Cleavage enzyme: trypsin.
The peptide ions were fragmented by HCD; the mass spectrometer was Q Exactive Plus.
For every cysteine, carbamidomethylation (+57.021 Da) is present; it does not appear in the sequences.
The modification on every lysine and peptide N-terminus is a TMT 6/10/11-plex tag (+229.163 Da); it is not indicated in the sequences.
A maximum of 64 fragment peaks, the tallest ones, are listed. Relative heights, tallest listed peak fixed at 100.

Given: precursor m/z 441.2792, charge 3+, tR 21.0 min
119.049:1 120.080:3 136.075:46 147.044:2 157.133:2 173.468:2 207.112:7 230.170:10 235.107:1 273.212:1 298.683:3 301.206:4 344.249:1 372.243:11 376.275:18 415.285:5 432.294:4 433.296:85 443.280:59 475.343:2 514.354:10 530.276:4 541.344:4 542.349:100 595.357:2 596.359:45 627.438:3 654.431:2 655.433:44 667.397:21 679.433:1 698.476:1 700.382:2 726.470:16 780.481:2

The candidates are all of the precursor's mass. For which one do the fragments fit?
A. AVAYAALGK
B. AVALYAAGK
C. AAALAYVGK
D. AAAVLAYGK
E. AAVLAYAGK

D; AAAVLAYGK.

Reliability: 99%
Annotated peaks: {"136.075": "imm. Y", "207.112": "int(AY-28)", "230.170": "whole tag", "235.107": "int(AY)", "273.212": "a1", "298.683": "y3(2+)", "301.206": "b1", "344.249": "a2", "372.243": "b2", "376.275": "y1", "415.285": "a3", "433.296": "y2", "443.280": "b3", "514.354": "a4", "542.349": "b4", "596.359": "y3", "627.438": "a5", "655.433": "b5", "667.397": "y4", "698.476": "a6", "726.470": "b6", "780.481": "y5"}